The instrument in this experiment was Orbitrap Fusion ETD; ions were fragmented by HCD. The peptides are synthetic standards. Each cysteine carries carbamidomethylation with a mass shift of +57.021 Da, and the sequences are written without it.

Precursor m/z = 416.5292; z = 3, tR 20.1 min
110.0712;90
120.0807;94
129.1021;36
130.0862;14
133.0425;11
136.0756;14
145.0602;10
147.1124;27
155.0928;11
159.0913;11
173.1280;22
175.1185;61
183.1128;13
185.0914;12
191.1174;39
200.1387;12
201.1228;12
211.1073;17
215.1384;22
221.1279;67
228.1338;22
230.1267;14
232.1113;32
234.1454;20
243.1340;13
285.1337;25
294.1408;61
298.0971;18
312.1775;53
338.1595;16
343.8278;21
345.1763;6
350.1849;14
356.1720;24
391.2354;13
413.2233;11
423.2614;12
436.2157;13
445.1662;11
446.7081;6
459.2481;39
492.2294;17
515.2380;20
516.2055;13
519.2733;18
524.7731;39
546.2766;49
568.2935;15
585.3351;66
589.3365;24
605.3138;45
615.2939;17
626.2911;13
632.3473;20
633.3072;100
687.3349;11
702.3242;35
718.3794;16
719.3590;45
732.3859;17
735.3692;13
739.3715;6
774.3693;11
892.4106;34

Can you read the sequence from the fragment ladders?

The precursor at m/z 416.5292 with charge 3+ has a neutral mass of 1246.566 Da.

From a start of water plus a proton (19.018), the y ions read from the C-terminal end:
y1 175.1185: +156.1007 = R
y2 312.1775: +137.0590 = H
y3 459.2481: +147.0706 = F
y4 546.2766: +87.0285 = S
y5 633.3072: +87.0306 = S
y6 732.3859: +99.0787 = V
y7 892.4106: +160.0247 = C(+57.02)
Subtract the last y ion from the whole peptide (MH+): 355.16 = an unassigned stretch

In the b series, reading runs from the N-terminus and begins at a proton (1.007):
b? 356.1720: +355.1647 = an unassigned stretch
b? 516.2055: +160.0335 = C(+57.02)

Together the steps give [355.1647]CVSSFHR, with each open stretch written as its mass.

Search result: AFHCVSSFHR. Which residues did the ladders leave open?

355.1647: AFH, 355.164 by calculation
Peptide mass: 1246.567 Da (calculated).

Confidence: very high
Marked peaks:
imm H: 110.07
imm F: 120.08
imm C(cam): 133.04
y1: 175.12
a2: 191.12
y3++: 230.13
internal-FH: 285.13
internal-HC: 298.10
y2: 312.18
b3-H2O: 338.16
y8+++: 343.83
b3: 356.17
internal-FHC: 445.17
y7++: 446.71
y3: 459.25
y8++: 515.24
b4: 516.21
y4: 546.28
y5: 633.31
y6: 732.39
y7: 892.41